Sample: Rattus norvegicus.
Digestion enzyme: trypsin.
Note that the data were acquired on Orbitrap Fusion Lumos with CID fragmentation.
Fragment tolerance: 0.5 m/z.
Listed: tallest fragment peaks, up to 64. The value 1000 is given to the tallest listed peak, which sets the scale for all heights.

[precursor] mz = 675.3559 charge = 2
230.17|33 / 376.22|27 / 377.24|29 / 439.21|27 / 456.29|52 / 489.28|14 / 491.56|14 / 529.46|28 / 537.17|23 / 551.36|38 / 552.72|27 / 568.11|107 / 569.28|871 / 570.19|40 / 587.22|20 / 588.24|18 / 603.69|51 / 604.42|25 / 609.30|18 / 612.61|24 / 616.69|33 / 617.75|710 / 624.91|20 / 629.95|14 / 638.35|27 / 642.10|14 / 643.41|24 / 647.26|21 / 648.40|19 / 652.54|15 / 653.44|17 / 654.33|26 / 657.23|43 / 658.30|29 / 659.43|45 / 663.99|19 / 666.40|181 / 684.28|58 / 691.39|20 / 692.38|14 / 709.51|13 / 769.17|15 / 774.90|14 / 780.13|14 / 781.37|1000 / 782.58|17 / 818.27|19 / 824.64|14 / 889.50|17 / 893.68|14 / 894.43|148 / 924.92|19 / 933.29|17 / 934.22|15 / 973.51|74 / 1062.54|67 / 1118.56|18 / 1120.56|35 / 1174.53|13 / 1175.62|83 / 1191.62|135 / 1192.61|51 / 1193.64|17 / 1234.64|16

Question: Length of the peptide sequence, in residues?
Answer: The peptide has 9 residues.

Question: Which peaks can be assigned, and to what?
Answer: 781.37 is b(4) | 569.28 is y(5) | 894.43 is b(5) | 1175.62 is b(8) | 1062.54 is b(7) | 684.28 is y(6) | 456.29 is y(4) | 570.19 is y(5) 13C | 551.36 is y(5)-H2O | 377.24 is b(1) | 439.21 is y(4)-NH3 | 638.35 is a(3) | 537.17 is b(2)

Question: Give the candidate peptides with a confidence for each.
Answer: [+229.1629]-FC[+57.0215]EDLPALR
Conf.: 99%

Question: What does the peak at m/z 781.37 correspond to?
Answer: The peak at m/z 781.37 comes from b(4), that is, the first 4 residues (FCED), charge 1+.